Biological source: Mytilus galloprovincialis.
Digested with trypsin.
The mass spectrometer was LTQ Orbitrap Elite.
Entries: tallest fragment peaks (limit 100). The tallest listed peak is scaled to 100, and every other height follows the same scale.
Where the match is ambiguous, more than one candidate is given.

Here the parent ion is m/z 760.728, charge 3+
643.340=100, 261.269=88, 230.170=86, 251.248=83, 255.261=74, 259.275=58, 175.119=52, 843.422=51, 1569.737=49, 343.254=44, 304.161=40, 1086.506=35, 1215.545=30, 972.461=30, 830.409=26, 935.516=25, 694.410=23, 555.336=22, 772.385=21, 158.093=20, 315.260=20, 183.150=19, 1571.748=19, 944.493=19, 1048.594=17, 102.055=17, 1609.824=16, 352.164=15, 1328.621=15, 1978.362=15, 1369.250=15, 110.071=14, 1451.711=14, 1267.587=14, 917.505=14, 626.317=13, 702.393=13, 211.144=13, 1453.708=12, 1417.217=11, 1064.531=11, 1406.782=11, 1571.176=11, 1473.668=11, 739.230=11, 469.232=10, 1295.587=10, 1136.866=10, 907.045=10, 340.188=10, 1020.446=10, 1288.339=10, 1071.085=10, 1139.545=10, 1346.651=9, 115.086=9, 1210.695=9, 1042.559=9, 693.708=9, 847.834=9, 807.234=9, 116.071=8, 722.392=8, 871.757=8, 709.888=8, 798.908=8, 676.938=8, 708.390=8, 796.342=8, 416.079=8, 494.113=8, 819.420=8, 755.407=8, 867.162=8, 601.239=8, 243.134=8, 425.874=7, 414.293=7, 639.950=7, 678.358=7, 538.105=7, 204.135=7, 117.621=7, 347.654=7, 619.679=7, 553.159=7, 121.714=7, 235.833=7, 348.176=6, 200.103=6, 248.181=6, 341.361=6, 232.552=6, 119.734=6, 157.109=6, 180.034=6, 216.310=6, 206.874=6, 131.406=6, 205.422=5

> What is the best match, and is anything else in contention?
{"[+229.1629]-LPDRPGSLENEAEPLEER": "99%"}

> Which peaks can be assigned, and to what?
{"imm(E)": 102.055, "y1-H2O": 157.109, "y1-NH3": 158.093, "y1": 175.119, "tag ion": 230.170, "y2": 304.161, "a1": 315.260, "internal EPL": 340.188, "b1": 343.254, "internal EPLE": 469.232, "b3": 555.336, "y5-NH3": 626.317, "y5": 643.340, "b4-NH3": 694.410, "y6": 772.385, "b13++": 819.420, "y7": 843.422, "b7-NH3": 935.516, "y8": 972.461, "b8-NH3": 1048.594, "y9": 1086.506, "y10": 1215.545, "y11": 1328.621, "y14": 1569.737}